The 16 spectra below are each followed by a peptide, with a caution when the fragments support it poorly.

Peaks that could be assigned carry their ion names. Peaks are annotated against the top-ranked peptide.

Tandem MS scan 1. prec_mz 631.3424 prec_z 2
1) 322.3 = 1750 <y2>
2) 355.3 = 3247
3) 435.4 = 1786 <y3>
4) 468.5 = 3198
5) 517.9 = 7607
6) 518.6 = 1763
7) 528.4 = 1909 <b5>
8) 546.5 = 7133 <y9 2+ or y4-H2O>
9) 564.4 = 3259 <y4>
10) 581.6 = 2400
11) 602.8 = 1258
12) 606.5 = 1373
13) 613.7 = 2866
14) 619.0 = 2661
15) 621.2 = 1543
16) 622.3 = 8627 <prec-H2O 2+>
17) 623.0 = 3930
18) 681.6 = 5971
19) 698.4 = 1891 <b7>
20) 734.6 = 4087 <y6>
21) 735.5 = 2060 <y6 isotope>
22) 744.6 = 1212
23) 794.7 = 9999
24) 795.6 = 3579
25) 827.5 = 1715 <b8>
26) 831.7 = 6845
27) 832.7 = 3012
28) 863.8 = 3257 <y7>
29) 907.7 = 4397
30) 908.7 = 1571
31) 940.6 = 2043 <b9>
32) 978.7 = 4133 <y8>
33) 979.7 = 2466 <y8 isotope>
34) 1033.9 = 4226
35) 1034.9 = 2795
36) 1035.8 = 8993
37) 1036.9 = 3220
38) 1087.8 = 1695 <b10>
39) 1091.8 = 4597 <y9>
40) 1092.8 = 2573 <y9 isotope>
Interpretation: AVLDEGLELFR (confidence 99%)
Matched intensity: 39%
Neutral mass: 1260.670 Da

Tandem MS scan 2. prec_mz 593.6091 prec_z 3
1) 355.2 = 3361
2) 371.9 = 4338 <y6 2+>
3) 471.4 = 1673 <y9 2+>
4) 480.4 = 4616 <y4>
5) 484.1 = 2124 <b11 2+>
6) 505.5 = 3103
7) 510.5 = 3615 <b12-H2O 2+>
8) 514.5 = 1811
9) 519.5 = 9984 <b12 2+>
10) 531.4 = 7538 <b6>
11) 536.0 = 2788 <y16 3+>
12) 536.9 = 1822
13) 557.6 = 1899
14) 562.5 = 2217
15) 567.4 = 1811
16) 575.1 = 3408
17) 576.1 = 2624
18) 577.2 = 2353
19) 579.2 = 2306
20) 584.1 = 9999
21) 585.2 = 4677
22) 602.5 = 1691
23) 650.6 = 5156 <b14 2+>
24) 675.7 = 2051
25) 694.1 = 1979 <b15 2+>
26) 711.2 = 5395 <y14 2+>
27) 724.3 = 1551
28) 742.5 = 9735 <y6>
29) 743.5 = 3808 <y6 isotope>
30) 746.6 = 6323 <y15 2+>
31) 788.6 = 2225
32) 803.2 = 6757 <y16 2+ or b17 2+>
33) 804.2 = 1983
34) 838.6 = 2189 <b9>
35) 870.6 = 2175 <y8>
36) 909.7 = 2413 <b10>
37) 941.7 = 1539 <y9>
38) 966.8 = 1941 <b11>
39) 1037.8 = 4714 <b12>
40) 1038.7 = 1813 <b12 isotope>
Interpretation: SSLAGDHVAAGAFDSAM[Oxidation]R (confidence 99%)
Matched intensity: 65%
Neutral mass: 1777.805 Da

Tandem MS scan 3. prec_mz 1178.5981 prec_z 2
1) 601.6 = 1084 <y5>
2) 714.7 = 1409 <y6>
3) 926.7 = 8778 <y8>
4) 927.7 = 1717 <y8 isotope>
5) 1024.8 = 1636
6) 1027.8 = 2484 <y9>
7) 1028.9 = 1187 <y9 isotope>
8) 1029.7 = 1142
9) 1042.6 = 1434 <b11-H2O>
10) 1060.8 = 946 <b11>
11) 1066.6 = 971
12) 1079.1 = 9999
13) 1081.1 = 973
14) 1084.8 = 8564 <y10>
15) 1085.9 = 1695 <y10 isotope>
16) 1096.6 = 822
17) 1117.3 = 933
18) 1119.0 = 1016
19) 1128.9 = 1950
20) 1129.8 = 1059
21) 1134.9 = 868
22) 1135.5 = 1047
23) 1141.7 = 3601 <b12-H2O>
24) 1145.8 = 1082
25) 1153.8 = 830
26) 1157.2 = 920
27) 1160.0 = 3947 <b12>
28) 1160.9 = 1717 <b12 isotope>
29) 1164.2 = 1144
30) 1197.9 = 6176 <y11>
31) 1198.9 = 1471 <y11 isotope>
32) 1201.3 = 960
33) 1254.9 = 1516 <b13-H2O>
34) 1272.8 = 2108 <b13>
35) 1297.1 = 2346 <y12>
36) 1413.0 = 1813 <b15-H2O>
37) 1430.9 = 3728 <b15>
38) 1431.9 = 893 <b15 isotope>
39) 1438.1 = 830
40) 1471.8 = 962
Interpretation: TAEAGAEDTTLVLGTPDLPELSR (confidence 90%)
Matched intensity: 67%
Neutral mass: 2355.182 Da

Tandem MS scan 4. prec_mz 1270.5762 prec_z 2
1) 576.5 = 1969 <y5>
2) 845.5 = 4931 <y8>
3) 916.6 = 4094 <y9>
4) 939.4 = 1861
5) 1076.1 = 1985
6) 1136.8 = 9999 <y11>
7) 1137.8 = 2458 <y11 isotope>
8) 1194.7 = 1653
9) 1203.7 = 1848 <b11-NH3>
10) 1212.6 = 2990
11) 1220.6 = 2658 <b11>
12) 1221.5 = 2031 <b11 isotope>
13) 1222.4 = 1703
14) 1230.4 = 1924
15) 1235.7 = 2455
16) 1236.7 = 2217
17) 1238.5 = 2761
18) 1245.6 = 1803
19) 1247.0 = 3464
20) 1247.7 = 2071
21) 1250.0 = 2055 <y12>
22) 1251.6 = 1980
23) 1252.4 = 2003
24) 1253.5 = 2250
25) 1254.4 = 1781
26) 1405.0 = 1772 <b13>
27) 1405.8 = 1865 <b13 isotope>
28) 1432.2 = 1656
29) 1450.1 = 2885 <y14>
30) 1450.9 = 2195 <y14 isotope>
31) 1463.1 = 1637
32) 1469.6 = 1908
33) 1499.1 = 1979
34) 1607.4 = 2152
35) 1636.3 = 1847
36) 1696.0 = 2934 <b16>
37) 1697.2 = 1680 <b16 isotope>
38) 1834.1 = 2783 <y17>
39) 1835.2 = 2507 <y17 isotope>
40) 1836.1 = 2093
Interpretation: VDASGYNPTWEAIGYAGPDPNSMK (confidence 90%)
Matched intensity: 51%
Neutral mass: 2539.138 Da

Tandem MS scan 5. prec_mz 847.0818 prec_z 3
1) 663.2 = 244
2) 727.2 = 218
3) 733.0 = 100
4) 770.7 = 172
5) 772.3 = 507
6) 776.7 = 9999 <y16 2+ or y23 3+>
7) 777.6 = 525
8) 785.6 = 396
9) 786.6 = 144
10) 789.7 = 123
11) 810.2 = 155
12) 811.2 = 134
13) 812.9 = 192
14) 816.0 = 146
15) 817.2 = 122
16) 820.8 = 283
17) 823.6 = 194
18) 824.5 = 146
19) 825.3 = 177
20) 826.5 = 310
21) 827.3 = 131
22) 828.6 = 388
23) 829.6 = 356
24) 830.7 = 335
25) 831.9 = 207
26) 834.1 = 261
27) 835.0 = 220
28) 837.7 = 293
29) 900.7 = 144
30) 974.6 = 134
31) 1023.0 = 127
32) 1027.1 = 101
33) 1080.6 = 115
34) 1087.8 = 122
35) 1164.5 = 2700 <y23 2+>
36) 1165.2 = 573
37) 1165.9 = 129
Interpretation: IVPADDTEFVKPAGGAADPEAPESR (confidence 90%)
Matched intensity: 62%
Neutral mass: 2538.224 Da

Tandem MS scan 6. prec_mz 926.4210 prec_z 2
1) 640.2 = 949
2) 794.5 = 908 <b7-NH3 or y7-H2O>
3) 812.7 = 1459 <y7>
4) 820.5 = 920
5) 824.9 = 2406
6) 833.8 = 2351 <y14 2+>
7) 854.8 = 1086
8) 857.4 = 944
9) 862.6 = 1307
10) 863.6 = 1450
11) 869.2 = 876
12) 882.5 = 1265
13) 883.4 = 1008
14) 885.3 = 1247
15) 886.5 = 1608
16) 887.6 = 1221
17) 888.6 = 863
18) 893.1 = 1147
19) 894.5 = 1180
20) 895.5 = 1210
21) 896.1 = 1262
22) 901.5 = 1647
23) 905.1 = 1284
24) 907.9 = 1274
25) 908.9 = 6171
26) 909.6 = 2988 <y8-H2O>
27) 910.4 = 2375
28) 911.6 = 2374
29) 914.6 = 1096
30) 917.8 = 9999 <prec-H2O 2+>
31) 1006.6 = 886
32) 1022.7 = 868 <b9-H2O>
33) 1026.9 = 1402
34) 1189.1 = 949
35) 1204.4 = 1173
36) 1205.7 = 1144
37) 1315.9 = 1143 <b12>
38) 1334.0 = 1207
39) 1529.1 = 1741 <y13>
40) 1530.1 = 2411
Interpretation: EGHPVQYNDFGAFQDK (confidence 90%)
Matched intensity: 31%
Neutral mass: 1850.827 Da

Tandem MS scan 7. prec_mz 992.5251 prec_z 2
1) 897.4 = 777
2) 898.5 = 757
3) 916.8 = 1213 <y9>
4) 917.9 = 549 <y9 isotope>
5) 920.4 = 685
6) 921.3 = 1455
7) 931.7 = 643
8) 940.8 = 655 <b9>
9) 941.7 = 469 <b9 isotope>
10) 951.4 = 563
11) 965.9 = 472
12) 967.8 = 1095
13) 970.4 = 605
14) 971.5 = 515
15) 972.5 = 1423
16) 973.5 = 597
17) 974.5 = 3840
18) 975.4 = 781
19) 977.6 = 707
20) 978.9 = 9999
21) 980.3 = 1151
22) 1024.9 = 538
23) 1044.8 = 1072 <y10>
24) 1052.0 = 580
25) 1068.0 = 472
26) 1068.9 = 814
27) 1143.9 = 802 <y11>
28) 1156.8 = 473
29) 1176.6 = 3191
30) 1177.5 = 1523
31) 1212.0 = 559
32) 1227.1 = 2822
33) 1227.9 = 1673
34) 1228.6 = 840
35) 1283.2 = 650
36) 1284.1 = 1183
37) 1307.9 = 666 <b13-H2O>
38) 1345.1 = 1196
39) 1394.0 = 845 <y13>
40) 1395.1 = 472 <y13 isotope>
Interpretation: SAVDAFSYVQGTVLSLAQK (confidence 60%)
Neutral mass: 1983.036 Da

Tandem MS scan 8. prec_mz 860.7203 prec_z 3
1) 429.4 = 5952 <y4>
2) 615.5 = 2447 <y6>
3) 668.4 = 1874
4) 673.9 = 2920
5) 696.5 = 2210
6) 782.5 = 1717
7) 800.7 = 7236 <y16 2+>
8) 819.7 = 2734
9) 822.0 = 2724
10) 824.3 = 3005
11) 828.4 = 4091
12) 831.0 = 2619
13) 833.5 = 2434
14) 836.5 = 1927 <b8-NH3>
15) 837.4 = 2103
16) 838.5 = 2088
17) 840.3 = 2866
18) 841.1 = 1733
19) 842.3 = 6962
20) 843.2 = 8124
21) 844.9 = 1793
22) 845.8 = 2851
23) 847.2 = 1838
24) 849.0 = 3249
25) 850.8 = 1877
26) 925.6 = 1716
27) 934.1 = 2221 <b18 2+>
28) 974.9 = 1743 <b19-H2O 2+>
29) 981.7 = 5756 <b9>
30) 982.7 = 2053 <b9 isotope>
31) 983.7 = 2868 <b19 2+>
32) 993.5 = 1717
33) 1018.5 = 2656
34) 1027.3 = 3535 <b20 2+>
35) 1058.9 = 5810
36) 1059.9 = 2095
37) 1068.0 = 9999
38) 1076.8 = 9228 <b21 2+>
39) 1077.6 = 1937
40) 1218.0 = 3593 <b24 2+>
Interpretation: TDHQAENGQPDGIEDDGSVSVPANK (confidence 90%)
Matched intensity: 36%
Neutral mass: 2579.139 Da

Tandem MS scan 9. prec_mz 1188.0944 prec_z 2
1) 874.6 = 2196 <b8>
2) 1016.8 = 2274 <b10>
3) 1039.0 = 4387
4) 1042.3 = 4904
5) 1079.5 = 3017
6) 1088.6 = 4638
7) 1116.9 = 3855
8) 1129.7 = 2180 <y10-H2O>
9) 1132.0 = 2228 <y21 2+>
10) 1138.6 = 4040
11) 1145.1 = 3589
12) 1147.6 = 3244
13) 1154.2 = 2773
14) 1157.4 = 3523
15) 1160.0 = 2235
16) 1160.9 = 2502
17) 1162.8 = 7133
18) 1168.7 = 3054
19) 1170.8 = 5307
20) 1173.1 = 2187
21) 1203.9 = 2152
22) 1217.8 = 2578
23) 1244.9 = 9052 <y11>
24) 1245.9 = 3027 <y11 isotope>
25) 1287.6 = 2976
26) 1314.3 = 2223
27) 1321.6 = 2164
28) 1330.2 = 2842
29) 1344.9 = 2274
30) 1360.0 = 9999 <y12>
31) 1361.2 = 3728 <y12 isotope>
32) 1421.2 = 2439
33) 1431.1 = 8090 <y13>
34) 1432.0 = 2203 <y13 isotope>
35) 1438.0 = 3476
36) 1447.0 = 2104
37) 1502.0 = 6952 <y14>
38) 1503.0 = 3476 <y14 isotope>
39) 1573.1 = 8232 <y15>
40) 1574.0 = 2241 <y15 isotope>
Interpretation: LDDAFQLAAADPTQDLNTQLSK (confidence 90%)
Matched intensity: 43%
Neutral mass: 2374.174 Da

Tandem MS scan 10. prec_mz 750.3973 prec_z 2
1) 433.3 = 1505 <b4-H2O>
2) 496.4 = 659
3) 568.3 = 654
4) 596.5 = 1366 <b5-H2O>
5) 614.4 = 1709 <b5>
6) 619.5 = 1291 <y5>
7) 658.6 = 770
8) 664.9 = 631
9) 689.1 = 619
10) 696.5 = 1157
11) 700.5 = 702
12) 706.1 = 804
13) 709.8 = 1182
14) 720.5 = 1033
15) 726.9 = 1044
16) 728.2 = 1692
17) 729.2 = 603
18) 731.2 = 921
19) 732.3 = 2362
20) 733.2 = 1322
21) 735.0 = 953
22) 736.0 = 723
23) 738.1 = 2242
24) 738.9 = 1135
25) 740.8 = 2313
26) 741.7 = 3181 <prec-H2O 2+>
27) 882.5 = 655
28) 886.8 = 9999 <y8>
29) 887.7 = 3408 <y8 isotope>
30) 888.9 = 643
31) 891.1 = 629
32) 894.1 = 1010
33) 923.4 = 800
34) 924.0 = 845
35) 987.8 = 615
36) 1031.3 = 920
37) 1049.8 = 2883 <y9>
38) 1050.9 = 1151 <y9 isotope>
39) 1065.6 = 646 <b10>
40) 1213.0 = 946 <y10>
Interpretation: ESAYYPGILAFLR (confidence 99%)
Matched intensity: 49%
Neutral mass: 1498.780 Da

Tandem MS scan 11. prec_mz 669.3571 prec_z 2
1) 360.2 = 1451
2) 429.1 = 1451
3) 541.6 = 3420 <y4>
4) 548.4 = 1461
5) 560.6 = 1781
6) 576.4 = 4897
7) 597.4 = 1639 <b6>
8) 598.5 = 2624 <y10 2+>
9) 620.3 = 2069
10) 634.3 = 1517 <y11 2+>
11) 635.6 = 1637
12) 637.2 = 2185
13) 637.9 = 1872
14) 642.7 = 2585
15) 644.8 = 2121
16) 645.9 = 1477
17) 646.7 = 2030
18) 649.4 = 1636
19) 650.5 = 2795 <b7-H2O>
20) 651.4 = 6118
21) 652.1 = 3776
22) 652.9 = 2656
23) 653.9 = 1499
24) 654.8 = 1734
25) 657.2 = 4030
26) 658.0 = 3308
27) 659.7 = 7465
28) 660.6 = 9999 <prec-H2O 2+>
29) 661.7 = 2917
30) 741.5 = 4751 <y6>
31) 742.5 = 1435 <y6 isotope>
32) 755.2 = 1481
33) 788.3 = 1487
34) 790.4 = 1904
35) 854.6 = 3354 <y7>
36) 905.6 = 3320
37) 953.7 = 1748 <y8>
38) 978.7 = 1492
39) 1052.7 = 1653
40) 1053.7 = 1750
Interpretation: AALEVLAEHQEK (confidence 99%)
Matched intensity: 31%
Neutral mass: 1336.700 Da

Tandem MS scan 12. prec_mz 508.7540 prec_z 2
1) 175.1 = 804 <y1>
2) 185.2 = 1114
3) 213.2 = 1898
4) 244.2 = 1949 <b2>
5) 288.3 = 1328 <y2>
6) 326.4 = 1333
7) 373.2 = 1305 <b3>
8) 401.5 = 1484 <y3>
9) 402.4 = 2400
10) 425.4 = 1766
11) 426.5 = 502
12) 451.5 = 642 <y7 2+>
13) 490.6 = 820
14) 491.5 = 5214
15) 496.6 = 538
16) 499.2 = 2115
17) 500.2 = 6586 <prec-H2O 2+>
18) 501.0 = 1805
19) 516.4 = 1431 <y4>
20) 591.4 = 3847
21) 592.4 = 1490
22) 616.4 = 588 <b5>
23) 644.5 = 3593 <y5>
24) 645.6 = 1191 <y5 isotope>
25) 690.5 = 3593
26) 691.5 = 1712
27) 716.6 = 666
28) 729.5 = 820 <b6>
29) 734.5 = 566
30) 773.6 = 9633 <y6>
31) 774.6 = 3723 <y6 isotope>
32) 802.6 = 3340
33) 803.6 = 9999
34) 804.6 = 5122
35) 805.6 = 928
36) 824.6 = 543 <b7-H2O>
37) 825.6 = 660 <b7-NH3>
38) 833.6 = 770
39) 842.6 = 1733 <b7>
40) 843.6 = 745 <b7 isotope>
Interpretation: DQEQDLIR (confidence 99%)
Matched intensity: 43%
Neutral mass: 1015.493 Da

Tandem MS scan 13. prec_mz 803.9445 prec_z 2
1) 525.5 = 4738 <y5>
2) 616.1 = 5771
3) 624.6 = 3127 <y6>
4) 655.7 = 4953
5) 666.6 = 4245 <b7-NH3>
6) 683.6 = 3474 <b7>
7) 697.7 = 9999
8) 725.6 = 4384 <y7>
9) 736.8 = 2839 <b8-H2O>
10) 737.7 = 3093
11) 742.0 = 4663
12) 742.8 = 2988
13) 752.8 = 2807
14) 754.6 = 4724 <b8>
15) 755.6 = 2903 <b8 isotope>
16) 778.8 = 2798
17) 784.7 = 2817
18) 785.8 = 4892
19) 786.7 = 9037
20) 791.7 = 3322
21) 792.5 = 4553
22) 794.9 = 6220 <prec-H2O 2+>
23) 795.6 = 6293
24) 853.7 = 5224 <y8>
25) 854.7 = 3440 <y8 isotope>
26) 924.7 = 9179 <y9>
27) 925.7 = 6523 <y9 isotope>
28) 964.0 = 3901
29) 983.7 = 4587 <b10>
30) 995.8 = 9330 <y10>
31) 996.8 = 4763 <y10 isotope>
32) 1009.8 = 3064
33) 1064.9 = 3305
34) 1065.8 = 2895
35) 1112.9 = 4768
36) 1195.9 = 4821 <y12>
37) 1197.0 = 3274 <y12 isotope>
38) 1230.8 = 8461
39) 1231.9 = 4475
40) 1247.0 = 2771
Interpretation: NIALSLAAQTVYGSAK (confidence 90%)
Matched intensity: 46%
Neutral mass: 1605.874 Da

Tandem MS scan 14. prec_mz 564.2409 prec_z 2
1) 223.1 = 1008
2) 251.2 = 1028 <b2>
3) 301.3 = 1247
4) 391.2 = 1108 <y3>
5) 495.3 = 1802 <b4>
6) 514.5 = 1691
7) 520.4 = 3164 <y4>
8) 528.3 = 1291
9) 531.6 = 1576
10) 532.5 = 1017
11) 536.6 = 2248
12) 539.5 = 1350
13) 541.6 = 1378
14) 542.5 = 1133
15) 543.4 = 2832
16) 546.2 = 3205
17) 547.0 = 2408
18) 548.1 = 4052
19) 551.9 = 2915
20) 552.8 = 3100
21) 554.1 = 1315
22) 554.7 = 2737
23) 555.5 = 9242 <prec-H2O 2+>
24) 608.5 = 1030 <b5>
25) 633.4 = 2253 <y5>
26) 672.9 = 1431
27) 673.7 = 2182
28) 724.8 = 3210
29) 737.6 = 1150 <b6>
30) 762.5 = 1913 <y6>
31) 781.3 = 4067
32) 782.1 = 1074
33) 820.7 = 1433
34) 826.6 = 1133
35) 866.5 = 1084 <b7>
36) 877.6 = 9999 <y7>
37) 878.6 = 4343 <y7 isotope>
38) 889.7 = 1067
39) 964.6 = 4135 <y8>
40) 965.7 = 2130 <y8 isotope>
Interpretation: YSDEIEEDK (confidence 99%)
Matched intensity: 46%
Neutral mass: 1126.467 Da

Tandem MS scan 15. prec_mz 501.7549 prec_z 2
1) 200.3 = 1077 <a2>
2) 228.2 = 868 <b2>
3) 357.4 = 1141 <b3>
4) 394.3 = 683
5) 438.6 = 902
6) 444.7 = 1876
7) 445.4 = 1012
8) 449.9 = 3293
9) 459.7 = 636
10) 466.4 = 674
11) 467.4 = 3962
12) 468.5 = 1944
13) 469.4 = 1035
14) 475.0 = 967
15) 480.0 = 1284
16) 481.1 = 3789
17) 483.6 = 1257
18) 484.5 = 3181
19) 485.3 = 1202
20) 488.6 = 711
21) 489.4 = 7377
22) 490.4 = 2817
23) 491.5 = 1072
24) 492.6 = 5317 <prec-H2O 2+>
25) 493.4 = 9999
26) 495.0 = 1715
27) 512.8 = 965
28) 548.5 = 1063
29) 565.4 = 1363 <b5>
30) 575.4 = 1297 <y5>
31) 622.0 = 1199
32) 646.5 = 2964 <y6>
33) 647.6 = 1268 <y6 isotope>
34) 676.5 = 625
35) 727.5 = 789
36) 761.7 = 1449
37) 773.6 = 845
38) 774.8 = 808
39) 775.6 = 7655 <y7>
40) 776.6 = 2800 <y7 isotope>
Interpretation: NLEAHFSGK (confidence 95%)
Matched intensity: 30%
Neutral mass: 1001.495 Da

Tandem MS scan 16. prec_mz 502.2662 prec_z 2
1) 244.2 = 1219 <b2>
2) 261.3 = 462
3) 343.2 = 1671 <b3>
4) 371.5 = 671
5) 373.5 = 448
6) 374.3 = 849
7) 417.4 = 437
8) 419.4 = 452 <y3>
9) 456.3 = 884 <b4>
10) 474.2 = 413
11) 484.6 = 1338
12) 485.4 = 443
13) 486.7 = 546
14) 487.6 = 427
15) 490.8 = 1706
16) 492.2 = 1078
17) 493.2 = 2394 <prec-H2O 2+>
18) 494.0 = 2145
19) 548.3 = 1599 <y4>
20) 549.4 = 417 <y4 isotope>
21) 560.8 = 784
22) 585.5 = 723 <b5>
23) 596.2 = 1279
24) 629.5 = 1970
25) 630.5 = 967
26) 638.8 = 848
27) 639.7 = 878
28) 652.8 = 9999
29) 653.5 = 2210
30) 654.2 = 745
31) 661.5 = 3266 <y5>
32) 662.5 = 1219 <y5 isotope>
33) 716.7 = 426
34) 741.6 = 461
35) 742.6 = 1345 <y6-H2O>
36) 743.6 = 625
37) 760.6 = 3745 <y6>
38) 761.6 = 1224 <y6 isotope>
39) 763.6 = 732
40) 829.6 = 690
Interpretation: DQVLEMIR (confidence 99%)
Matched intensity: 38%
Neutral mass: 1002.518 Da

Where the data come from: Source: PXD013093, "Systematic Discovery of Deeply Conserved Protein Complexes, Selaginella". Sample from Selaginella moellendorffii. Protein digestion was performed with trypsin. MS used: Orbitrap Fusion Lumos. Fragment masses are of low resolution, good to about 0.5 m/z.